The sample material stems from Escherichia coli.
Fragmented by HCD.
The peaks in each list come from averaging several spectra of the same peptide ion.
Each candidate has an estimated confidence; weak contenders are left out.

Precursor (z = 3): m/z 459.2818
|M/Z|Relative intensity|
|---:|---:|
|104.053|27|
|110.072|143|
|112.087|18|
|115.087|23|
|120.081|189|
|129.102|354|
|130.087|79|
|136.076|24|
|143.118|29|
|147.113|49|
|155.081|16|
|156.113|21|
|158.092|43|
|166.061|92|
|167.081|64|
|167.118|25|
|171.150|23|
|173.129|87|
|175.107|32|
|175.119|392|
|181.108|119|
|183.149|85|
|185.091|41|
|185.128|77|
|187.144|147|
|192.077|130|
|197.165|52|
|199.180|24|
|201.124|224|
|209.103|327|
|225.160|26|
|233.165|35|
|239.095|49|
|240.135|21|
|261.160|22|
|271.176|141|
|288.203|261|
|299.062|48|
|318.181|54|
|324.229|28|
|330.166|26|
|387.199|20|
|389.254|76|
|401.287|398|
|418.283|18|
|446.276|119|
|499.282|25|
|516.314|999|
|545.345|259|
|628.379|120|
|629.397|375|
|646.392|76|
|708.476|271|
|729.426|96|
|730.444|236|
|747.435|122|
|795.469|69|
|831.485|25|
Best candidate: KLFGVTTLDIIR (99%)
Modified residues: none; Elemental formula: C64H110N16O17; Calculated mass: 1374.8235 Da; Share of listed intensity explained: 64%; Cleavages seen: 9 of 11; From protein: Malate dehydrogenase (mdh, P61889); Taxon: Escherichia coli
Matched peaks:
imm. R-NH3 112.09
imm. F 120.08
y1-NH3 158.09
VT-CO internal 173.13
y1 175.12
VT internal 201.12
b2-NH3 225.16
LF-CO internal 233.17
LF internal 261.16
y2-NH3 271.18
y2 288.20
LFG internal 318.18
TLD internal 330.17
b3 389.25
y3 401.29
a4 418.28
b4 446.28
y4-NH3 499.28
y4 516.31
b5 545.35
b6-H2O 628.38
y5 629.40
b6 646.39
b7-H2O 729.43
y6 730.44
b7 747.44
y7 831.49